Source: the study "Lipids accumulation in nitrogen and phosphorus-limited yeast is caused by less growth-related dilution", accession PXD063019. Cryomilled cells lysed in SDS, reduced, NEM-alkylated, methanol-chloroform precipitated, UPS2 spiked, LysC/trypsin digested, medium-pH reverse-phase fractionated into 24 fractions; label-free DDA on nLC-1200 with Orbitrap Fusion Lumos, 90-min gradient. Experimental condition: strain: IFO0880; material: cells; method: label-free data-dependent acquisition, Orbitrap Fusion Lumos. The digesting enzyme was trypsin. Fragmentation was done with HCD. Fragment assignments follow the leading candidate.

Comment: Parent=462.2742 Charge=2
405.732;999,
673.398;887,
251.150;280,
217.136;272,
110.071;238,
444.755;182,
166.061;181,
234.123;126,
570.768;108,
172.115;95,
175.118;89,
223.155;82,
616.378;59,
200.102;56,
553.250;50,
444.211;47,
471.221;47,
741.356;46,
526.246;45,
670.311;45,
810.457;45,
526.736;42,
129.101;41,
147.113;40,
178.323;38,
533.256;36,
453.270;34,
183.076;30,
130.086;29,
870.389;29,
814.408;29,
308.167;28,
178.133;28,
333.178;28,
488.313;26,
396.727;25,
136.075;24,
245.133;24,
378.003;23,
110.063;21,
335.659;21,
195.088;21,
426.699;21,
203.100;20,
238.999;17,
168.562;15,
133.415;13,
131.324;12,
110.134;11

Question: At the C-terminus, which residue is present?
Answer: Arginine, i.e. R.

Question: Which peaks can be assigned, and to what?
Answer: 175.12 y1 +R, 616.38 y5, 673.40 y6 +G, 810.46 y7 +H, 405.73 y7^2+, 251.15 b2 +IH, 308.17 b3 +G, 396.73 y7-H2O^2+, 223.16 a2, 453.27 parent-H2O^2+, 195.09 int HG, 110.07 H immonium

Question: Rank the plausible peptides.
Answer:
- IHGQTLVR | 0.98